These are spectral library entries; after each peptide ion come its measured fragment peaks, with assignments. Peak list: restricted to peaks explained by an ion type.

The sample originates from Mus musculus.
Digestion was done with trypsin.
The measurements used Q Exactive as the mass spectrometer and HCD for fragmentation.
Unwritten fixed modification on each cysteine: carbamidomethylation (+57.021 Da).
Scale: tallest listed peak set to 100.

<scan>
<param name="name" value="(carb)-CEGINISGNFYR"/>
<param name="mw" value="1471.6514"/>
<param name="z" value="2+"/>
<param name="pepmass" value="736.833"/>
<mz_array>120.081 133.043 136.076 175.119 176.049 204.044 333.086 390.107 656.316 743.346 856.432 953.443 970.474 1140.574 1269.607</mz_array>
<intensity_array>57 38 37 39 36 72 34 61 24 83 33 17 100 20 27</intensity_array>
<label>"F immonium" "C(cam) immonium" "Y immonium" "y1" "a1" "b1" "b2" "b3" "y5" "y6" "y7" "y8-NH3" "y8" "y10" "y11"</label>
</scan>
Estimated probability: 90%

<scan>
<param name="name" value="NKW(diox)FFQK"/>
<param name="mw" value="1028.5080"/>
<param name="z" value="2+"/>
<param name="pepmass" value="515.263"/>
<mz_array>84.045 84.081 87.056 101.071 120.081 129.102 130.086 147.113 225.137 226.119 243.146 257.161 258.145 275.172 422.240 569.308 787.372</mz_array>
<intensity_array>16 56 11 14 36 100 19 25 4 19 11 10 18 8 10 10 5</intensity_array>
<label>"Q-NH3 immonium" "K-NH3 immonium" "a1" "Q immonium" "F immonium" "y1-H2O" "y1-NH3" "y1" "b2-H2O" "b2-NH3" "b2" "y2-H2O" "y2-NH3" "y2" "y3" "y4" "y5"</label>
</scan>
Estimated probability: 90%